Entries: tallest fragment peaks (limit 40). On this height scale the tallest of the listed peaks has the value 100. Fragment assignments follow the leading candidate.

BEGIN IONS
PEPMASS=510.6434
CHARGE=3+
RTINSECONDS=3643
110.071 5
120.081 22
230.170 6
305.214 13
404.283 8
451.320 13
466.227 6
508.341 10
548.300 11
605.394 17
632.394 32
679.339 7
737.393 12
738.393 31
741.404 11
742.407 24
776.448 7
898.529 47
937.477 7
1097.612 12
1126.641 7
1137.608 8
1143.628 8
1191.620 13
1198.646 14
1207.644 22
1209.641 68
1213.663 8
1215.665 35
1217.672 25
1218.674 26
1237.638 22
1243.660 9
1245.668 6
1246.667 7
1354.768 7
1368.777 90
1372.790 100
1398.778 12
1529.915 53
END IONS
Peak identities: none
Candidate sequences: no peptide assigned
Precursor neutral mass: 1528.908 Da

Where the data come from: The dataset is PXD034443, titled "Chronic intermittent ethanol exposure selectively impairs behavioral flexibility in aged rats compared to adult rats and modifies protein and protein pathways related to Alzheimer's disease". Taxonomy: Rattus norvegicus. Sample details: material: hippocampus; time: aged (70 weeks old at start); tmt mix: ethanol gavage and water gavage rats; fraction: 8. The peptides come from proteins digested with trypsin. What were the spectra measured on? Q Exactive HF.